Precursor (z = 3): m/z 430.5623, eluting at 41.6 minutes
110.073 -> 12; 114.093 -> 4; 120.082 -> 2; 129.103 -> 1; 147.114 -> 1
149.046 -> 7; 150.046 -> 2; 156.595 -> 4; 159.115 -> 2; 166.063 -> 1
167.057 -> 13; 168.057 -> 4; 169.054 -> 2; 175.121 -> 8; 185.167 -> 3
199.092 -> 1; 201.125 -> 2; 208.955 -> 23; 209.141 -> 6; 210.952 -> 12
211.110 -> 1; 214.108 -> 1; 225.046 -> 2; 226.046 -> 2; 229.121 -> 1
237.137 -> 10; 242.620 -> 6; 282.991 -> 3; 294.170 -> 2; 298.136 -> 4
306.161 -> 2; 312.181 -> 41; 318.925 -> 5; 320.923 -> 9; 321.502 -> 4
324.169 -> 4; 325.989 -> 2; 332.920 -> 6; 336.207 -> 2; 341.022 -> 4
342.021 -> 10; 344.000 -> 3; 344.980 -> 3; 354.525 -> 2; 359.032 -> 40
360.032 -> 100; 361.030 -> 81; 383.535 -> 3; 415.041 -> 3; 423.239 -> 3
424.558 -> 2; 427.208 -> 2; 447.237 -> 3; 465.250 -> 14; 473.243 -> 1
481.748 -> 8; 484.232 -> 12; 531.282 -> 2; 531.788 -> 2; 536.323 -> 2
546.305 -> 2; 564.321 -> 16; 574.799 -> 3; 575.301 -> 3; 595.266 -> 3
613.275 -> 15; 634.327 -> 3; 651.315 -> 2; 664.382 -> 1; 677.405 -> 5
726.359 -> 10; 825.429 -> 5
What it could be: {"(+42.01)-VSVHVIEGDHR": 0.99}
Calculated monoisotopic mass: 1288.6524 Da; Cleavages seen: 10 of 10; Protein's organism: Homo sapiens; Precursor neutral mass: 1288.665 Da
Assignments: 110.073 -> immonium H, 114.093 -> a1, 156.595 -> y2 2+, 175.121 -> y1, 201.125 -> a2, 211.110 -> b2-H2O, 214.108 -> y3 2+, 229.121 -> b2, 242.620 -> y4 2+, 294.170 -> y2-H2O, 298.136 -> y5-H2O 2+, 306.161 -> int. SVH-H2O, 312.181 -> y2, 321.502 -> y8 3+, 324.169 -> int. SVH, 336.207 -> int. VHV, 354.525 -> y9 3+, 383.535 -> y10 3+, 423.239 -> int. SVHV, 424.558 -> precursor-H2O 3+, 427.208 -> y3, 447.237 -> b4-H2O, 465.250 -> b4, 481.748 -> y8 2+, 484.232 -> y4, 531.282 -> y9 2+, 531.788 -> y9 2+ 13C, 536.323 -> a5, 546.305 -> b5-H2O, 564.321 -> b5, 574.799 -> y10 2+, 575.301 -> y10 2+ 13C, 595.266 -> y5-H2O, 613.275 -> y5, 677.405 -> b6, 726.359 -> y6, 825.429 -> y7

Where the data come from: Sample from Homo sapiens. The peptides result from digestion with trypsin. Precursors were fragmented using HCD.